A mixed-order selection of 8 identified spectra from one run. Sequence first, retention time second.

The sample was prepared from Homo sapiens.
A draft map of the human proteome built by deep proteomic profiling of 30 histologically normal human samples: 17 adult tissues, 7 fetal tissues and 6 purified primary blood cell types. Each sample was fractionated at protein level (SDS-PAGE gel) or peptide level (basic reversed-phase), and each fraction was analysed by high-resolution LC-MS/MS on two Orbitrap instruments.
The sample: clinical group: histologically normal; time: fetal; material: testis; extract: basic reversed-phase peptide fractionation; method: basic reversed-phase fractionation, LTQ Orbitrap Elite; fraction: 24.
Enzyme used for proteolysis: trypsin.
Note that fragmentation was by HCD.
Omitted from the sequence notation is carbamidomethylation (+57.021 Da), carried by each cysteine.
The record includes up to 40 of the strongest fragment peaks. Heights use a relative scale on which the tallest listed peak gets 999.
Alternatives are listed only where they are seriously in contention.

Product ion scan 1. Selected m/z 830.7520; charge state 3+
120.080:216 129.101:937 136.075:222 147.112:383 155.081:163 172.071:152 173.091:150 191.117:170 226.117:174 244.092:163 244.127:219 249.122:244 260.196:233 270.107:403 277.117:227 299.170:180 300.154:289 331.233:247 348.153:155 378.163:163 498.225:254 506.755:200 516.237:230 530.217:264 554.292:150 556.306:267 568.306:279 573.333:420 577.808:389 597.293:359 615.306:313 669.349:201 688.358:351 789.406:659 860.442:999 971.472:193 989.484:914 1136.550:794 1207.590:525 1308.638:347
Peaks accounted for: 147.11 [y1 +K], 260.20 [y2 +I], 331.23 [y3 +A], 573.33 [y5 +NQ], 688.36 [y6 +D], 789.41 [y7 +T], 860.44 [y8 +A], 989.48 [y9 +E], 1136.55 [y10 +F], 1207.59 [y11 +A], 1308.64 [y12 +T], 172.07 [b2 +(+43.01)-GA], 516.24 [b5 +DKT], 615.31 [b6 +V], 506.76 [b10++], 129.10 [y1-H2O], 556.31 [y5-NH3], 971.47 [y9-H2O], 498.23 [b5-H2O], 597.29 [b6-H2O], 155.08 [int(GP)], 173.09 [int(TA)], 244.13 [int(DK)], 249.12 [int(FE-CO)], 270.11 [int(GPD)], 277.12 [int(FE)], 348.15 [int(AFE)], 120.08 [F immonium]
Sequence: (+43.01)-GADKTVKGPDGLTAFEATDNQAIK
Est. probability: 99%
Retention time: 39.6 min

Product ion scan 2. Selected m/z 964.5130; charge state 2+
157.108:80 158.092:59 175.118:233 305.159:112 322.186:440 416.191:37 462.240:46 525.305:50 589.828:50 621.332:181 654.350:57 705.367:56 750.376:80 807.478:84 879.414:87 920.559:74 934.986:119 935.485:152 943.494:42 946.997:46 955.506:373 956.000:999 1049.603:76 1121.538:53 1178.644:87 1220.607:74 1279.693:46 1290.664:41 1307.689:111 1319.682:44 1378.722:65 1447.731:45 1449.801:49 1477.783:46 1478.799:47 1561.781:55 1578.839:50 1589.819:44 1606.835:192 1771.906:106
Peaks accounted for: 175.12 [y1 +R], 322.19 [y2 +F], 621.33 [y5 +AVE], 750.38 [y6 +E], 879.41 [y7 +E], 1121.54 [y9 +LE], 1220.61 [y10 +V], 1319.68 [y11 +V], 1447.73 [y12 +Q], 1561.78 [y13 +N], 1771.91 [y15 +PI], 807.48 [b7], 920.56 [b8 +L], 1049.60 [b9 +E], 525.31 [b9++], 1178.64 [b10 +E], 589.83 [b10++], 1307.69 [b11 +E], 654.35 [b11++], 1378.72 [b12 +A], 1477.78 [b13 +V], 1606.84 [b14 +E], 157.11 [y1-H2O], 158.09 [y1-NH3], 305.16 [y2-NH3], 1290.66 [b11-NH3], 1589.82 [b14-NH3], 1279.69 [a11], 1449.80 [a13], 1578.84 [a14], 955.51 [parent-H2O++], 956.00 [parent-NH3++], 1478.80 [b13 iso1]
Sequence: RPINQVVLEEEAVEFR
Est. probability: 99%
Retention time: 45.0 min

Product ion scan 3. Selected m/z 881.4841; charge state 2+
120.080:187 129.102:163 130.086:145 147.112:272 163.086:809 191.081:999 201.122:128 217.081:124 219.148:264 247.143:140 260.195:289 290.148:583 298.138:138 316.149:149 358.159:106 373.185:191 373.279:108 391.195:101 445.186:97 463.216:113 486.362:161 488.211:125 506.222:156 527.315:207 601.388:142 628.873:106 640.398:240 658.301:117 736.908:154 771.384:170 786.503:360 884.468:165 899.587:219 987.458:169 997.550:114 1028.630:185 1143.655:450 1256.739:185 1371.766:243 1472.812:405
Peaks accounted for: 147.11 [y1 +K], 260.20 [y2 +L], 373.28 [y3 +L], 486.36 [y4 +L], 601.39 [y5 +D], 786.50 [y7 +GK], 899.59 [y8 +L], 1028.63 [y9 +E], 1143.66 [y10 +D], 1256.74 [y11 +I], 628.87 [y11++], 1371.77 [y12 +D], 1472.81 [y13 +T], 736.91 [y13++], 191.08 [b1 +(+43.01)-F], 290.15 [b2 +V], 391.20 [b3 +T], 506.22 [b4 +D], 129.10 [y1-H2O], 130.09 [y1-NH3], 373.19 [b3-H2O], 488.21 [b4-H2O], 163.09 [a1], 201.12 [int(VT)], 217.08 [int(TD)], 298.14 [int(VTD-H2O)], 316.15 [int(VTD)], 358.16 [int(IDE)], 120.08 [F immonium]
Sequence: (+43.01)-FVTDIDELGKDLLLK
Est. probability: 99%
Retention time: 78.8 min

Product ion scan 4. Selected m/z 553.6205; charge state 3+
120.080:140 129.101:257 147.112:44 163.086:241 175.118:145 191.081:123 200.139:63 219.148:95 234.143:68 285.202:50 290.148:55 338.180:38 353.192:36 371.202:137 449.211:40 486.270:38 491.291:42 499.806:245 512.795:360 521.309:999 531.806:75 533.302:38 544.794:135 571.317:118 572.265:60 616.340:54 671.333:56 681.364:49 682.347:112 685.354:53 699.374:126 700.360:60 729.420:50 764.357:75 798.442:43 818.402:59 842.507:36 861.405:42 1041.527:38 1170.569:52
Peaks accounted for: 147.11 [y1 +K], 234.14 [y2 +S], 371.20 [y3 +H], 571.32 [y5 +SL], 699.37 [y6 +Q], 798.44 [y7 +V], 1041.53 [y9 +NE], 1170.57 [y10 +E], 685.35 [y12++ +AK], 191.08 [b1 +(+43.01)-F], 290.15 [b2 +V], 861.41 [b7], 129.10 [y1-H2O], 353.19 [y3-H2O], 681.36 [y6-H2O], 682.35 [y6-NH3], 163.09 [a1], 338.18 [int(SLH)], 120.08 [F immonium]
Sequence: (+43.01)-FVAKENEVQSLHSK
Est. probability: 99%
Retention time: 30.8 min

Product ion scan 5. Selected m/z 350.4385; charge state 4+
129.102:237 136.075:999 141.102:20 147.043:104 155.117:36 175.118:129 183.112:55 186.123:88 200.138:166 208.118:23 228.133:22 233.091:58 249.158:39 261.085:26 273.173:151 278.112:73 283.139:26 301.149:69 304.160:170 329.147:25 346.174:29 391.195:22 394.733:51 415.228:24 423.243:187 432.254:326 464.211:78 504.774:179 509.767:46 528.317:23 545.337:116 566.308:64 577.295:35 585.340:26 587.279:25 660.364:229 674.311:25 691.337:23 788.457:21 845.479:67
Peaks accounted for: 175.12 [y1 +R], 304.16 [y2 +E], 432.25 [y3 +K], 545.34 [y4 +I], 273.17 [y4++], 660.36 [y5 +D], 788.46 [y6 +K], 394.73 [y6++], 845.48 [y7 +G], 423.24 [y7++], 504.77 [y8++ +Y], 278.11 [b2 +YN], 391.20 [b3 +L], 415.23 [y3-NH3], 208.12 [y3-NH3++], 261.09 [b2-NH3], 186.12 [int(GK)], 200.14 [int(NL-CO)], 228.13 [int(NL)], 301.15 [int(GKD)], 464.21 [int(YGKD)], 136.08 [Y immonium]
Sequence: YNLYGKDIKER
Est. probability: 99%
Retention time: 22.8 min

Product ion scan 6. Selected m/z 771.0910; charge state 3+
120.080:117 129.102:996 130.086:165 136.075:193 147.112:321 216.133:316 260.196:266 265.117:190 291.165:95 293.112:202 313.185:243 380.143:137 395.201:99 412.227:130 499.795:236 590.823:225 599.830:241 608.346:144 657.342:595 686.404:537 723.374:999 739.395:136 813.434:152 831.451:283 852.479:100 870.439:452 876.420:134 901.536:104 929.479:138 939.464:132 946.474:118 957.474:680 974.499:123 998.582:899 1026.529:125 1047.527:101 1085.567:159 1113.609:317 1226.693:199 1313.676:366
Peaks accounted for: 147.11 [y1 +K], 260.20 [y2 +L], 686.40 [y6], 901.54 [y8 +SK], 998.58 [y9 +P], 499.80 [y9++], 1113.61 [y10 +D], 1226.69 [y11 +I], 412.23 [b4], 608.35 [b6 +PV], 723.37 [b7 +D], 870.44 [b8 +F], 957.47 [b9 +S], 1085.57 [b10 +K], 599.83 [b11++ +I], 1313.68 [b12 +D], 657.34 [b12++], 813.43 [b15++ +PSK], 1026.53 [b19++], 129.10 [y1-H2O], 130.09 [y1-NH3], 395.20 [b4-NH3], 939.46 [b9-H2O], 590.82 [b11-H2O++], 929.48 [a9], 216.13 [int(SK)], 313.19 [int(PSK)], 120.08 [F immonium]
Sequence: RPSAPVDFSKIDPSKPESILK
Est. probability: 99%
Retention time: 41.1 min

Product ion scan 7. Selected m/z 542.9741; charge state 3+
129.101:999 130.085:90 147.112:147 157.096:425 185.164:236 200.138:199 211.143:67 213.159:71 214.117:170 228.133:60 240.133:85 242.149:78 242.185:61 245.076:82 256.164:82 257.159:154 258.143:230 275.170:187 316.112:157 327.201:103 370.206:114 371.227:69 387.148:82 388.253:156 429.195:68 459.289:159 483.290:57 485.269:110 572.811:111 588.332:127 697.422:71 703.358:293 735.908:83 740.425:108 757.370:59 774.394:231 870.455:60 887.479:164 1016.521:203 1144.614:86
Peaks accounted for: 147.11 [y1 +K], 275.17 [y2 +Q], 388.25 [y3 +L], 459.29 [y4 +A], 588.33 [y5 +E], 703.36 [y6 +D], 774.39 [y7 +A], 887.48 [y8 +L], 1016.52 [y9 +E], 1144.61 [y10 +K], 572.81 [y10++], 735.91 [y13++ +VNL], 157.10 [b1 +(+43.01)-L], 256.16 [b2 +V], 370.21 [b3 +N], 483.29 [b4 +L], 740.43 [b6 +KE], 130.09 [y1-NH3], 257.16 [y2-H2O], 258.14 [y2-NH3], 371.23 [y3-NH3], 757.37 [y7-NH3], 870.46 [y8-NH3], 129.10 [a1], 200.14 [int(NL-CO)], 214.12 [int(VN)], 228.13 [int(NL)], 242.15 [int(LQ)], 242.19 [int(LK)], 245.08 [int(DE)], 316.11 [int(ADE)], 327.20 [int(VNL)], 387.15 [int(ADEA)], 429.20 [int(ELAD)], 485.27 [int(NLKE)]
Sequence: (+43.01)-LVNLKELADEALQK
Est. probability: 99%
Retention time: 68.2 min

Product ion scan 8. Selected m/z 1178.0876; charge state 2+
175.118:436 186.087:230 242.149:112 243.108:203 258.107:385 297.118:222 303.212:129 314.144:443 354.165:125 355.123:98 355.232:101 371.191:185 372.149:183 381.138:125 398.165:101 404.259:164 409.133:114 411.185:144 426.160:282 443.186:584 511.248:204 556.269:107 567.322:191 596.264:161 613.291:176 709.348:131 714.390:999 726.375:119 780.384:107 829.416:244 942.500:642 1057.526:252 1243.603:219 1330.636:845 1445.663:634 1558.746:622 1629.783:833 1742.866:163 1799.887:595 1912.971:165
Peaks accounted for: 175.12 [y1 +R], 303.21 [y2 +K], 404.26 [y3 +T], 567.32 [y4 +Y], 714.39 [y5 +F], 829.42 [y6 +D], 942.50 [y7 +L], 1057.53 [y8 +D], 1243.60 [y9 +W], 1330.64 [y10 +S], 1445.66 [y11 +D], 1558.75 [y12 +L], 1629.78 [y13 +A], 1742.87 [y14 +L], 1799.89 [y15 +G], 1912.97 [y16 +L], 186.09 [b2 +AN], 314.14 [b3 +Q], 443.19 [b4 +E], 556.27 [b5 +L], 613.29 [b6 +G], 726.38 [b7 +L], 297.12 [b3-NH3], 426.16 [b4-NH3], 596.26 [b6-NH3], 709.35 [b7-NH3], 780.38 [b8-NH3], 242.15 [int(GLA)], 243.11 [int(NQ)], 258.11 [int(QE)], 355.23 [int(LGLA)], 371.19 [int(QEL)], 372.15 [int(NQE)]
Sequence: ANQELGLALDSWDLDFYTKR
Est. probability: 99%
Retention time: 62.4 min